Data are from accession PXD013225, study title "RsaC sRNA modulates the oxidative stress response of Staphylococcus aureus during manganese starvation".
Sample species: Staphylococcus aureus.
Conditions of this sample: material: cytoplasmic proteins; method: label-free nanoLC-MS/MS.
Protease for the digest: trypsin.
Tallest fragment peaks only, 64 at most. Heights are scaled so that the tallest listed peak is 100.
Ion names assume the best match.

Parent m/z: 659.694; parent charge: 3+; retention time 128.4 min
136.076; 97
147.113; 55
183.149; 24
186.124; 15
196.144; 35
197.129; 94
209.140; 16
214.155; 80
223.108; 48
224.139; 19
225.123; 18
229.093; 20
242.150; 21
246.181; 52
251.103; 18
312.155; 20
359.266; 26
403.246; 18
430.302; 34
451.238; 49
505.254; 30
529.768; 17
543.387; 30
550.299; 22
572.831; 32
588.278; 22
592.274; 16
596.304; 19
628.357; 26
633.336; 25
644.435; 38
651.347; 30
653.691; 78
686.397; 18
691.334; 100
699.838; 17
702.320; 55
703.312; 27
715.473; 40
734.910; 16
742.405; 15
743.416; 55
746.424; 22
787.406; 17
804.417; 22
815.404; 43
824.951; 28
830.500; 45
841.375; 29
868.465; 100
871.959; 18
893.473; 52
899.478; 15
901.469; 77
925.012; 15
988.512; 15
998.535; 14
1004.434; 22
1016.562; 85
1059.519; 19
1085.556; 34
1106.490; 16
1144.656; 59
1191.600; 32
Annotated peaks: 147.113 y(1), 246.181 y(2), 359.266 y(3), 430.302 y(4), 543.387 y(5), 644.435 y(6), 715.473 y(7), 830.500 y(8), 1016.562 y(10), 1144.656 y(11), 572.831 y(11)^2, 686.397 y(13)^2, 743.416 y(14)^2, 824.951 y(15)^2, 550.299 y(15)^3, 868.465 y(16)^2, 925.012 y(17)^2, 242.150 b(2), 734.910 y(14)-NH3^2, 224.139 b(2)-H2O, 225.123 b(2)-NH3, 312.155 b(3)-NH3, 588.278 b(5)-H2O, 702.320 b(6)-H2O, 703.312 b(6)-NH3, 815.404 b(7)-H2O, 1059.519 b(9)-NH3, 529.768 b(9)-H2O^2, 214.155 a(2), 653.691 parent-H2O^3, 223.108 int SY-CO, 229.093 int NN, 251.103 int SY, 136.076 immonium Y
Candidates:
#1 QLSYNNIKDADATLALVK: confident, 99%
Modifications: none
Molecular formula: C87H145N23O29
Theoretical neutral mass: 1976.0579 Da
Matched intensity: 60%
Protein's organism: Staphylococcus aureus
Precursor neutral mass: 1976.060 Da